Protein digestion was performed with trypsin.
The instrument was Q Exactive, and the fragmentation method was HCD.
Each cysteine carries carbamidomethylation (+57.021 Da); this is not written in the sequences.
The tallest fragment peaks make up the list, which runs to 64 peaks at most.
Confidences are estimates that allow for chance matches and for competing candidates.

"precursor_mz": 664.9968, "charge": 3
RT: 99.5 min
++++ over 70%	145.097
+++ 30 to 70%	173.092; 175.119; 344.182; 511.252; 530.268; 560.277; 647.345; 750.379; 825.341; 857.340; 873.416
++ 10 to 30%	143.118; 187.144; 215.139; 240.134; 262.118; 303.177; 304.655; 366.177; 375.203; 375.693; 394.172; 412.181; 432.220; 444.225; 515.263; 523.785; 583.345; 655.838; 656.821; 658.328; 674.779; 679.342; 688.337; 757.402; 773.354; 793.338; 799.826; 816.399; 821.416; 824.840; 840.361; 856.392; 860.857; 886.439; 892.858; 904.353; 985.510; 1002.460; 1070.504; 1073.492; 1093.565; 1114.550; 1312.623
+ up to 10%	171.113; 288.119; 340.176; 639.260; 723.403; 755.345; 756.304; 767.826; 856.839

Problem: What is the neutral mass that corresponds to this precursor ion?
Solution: From (m/z − 1.00728) × 3 we get 1991.969 Da.

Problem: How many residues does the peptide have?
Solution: Peptide length = 20 residues.

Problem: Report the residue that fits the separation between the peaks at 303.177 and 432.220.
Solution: The gap comes to 129.043. The residue that fits is glutamate (E), residue mass 129.043.

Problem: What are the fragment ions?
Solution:
y1 175.119
y2 303.177
y3 432.220
y4 560.277
y5 688.337
y6 816.399
y7 873.416
y8 1002.460
y9 1073.492
y12 1312.623
y12²⁺ 656.821
b2 171.113
y7-NH3 856.392
y14-NH3²⁺ 755.345
a2 143.118
internal PAA 240.134
internal PGAAD 412.181
internal PGAADV 511.252

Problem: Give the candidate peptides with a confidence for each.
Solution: AVPGAADVPAAAEGQQQEQR
Estimated confidence: 99%
Competing matches: -